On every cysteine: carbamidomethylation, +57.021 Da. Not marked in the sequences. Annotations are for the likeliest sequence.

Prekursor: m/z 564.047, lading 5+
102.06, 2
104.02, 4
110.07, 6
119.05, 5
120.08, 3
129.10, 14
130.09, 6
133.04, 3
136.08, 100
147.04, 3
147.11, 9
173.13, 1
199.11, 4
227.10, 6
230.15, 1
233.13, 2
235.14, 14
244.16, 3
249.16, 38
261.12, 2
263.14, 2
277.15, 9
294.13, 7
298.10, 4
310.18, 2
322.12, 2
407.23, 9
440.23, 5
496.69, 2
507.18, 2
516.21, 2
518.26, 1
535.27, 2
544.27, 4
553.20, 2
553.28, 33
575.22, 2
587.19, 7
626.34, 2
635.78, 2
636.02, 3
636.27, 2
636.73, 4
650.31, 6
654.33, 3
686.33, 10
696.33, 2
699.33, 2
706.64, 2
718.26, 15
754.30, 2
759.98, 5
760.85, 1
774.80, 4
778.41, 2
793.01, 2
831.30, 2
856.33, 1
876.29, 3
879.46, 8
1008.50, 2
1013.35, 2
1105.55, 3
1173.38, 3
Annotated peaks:
ion	m/z
y(1) +K	147.11
y(2) +Y	310.18
y(3) +P	407.23
y(5) +NE	650.31
y(6) +K	778.41
y(7) +T	879.46
y(7)^2	440.23
y(8) +E	1008.50
y(9) +P	1105.55
y(9)^2	553.28
y(12)^2 +GND	696.33
y(13)^2 +E	760.85
y(17)^3	706.64
y(18)^3 +C	759.98
y(19)^3 +V	793.01
b(2) +YL	277.15
b(13)^2	856.33
y(1)-H2O	129.10
y(1)-NH3	130.09
y(4)-H2O	518.26
y(9)-H2O^2	544.27
a(2)	249.16
internal PE-CO	199.11
internal PE	227.10
internal TK	230.15
internal PY-CO	233.13
internal YV-CO	235.14
internal PY	261.12
internal YV	263.14
internal CH	298.10
internal PETKNE	699.33
imm E	102.06
imm H	110.07
imm C(cam)	133.04
imm Y	136.08
Possible identities:
* YLYVCHYCHEGNDPETKNEPYK (prob. 99%)
Molecular formula: C124H174N32O40S2 | Monoisotopic mass: 2815.2007 Da | Matched intensity: 75% | Backbone bonds with an ion: 14 of 21 | Protein match: Cysteine-rich secretory protein 1 (CRISP1, P54107) | Taxon: Homo sapiens | Measured neutral mass: 2815.199 Da | Residues whose order the peaks leave open: Y1-L2, H6-H9, G11-D13, N18-E19

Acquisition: organism=Homo sapiens. Sample conditions: material: ejaculated spermatozoa. Enzymatic digestion was performed using trypsin. Fragment ions were generated by HCD.